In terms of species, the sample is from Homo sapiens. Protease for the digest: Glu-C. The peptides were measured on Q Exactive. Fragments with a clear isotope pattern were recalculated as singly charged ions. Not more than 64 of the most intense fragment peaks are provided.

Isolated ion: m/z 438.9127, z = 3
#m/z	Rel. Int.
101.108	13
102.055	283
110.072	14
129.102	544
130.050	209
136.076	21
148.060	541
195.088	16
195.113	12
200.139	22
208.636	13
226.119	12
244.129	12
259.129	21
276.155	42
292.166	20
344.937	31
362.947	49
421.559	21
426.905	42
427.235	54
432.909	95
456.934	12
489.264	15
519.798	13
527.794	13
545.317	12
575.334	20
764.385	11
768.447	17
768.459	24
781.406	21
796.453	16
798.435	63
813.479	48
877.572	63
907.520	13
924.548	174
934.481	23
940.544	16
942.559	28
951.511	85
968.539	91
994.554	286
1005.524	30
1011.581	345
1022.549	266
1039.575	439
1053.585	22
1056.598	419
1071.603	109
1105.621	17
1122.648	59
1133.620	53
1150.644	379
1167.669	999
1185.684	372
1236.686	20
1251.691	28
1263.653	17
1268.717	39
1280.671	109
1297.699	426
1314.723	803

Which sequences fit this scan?
  KDRQNRLGAKE | 99%

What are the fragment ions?
101.108: a(1), 102.055: immonium E, 130.050: y(1)-H2O, 148.060: y(1), 200.139: internal-AK, 226.119: b(2)-H2O, 244.129: b(2), 259.129: y(2)-NH3, 276.155: y(2), 432.909: parent-H2O+++, 527.794: y(9)-NH3++, 575.334: b(10)-H2O++, 781.406: b(6)-NH3, 798.435: b(6), 940.544: a(8), 951.511: b(8)-NH3, 968.539: b(8), 1011.581: a(9), 1022.549: b(9)-NH3, 1039.575: b(9), 1053.585: y(9)-H2O, 1071.603: y(9), 1150.644: b(10)-NH3, 1167.669: b(10), 1314.723: parent

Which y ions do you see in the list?
y1, y2 and y9.

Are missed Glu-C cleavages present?
Zero.